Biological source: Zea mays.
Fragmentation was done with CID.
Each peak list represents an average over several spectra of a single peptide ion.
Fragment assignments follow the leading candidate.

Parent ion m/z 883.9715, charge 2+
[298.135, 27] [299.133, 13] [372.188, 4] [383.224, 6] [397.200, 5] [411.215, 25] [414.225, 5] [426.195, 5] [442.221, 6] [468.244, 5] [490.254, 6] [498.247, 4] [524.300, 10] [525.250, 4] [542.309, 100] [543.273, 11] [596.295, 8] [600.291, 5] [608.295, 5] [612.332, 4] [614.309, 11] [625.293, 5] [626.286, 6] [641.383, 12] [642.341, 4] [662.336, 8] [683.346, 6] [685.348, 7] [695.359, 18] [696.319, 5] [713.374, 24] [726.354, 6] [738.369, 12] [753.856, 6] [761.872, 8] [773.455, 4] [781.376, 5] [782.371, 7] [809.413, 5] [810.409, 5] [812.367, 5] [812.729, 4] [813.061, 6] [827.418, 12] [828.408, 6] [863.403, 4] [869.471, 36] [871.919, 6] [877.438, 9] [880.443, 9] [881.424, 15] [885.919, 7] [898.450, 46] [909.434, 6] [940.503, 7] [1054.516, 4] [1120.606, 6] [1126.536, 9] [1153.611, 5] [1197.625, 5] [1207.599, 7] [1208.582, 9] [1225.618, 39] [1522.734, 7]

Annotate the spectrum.
542.309 y5, 641.383 y6, 869.471 y8, 940.503 y9, 1153.611 y11, 442.221 b5, 543.273 b6, 614.309 b7, 713.374 b8, 827.418 b9, 898.450 b10, 1126.536 b12, 1225.618 b13, 1522.734 b16, 524.300 y5-H2O, 525.250 b6-H2O, 596.295 b7-H2O, 695.359 b8-H2O, 809.413 b9-H2O, 810.409 b9-NH3, 880.443 b10-H2O, 881.424 b10-NH3, 1207.599 b13-H2O, 1208.582 b13-NH3, 414.225 a5, 1197.625 a13, 298.135 internal PAE, 397.200 internal VPAE, 411.215 internal PAEI, 625.293 internal PMVPAE, 828.408 b9 isotope

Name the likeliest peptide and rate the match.
GELAATAVNAPMVPAEIL
Confidence in the match: very strong
Not ruled out: -

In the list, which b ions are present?
b5, b6, b7, b8, b9, b10, b12, b13 and b16.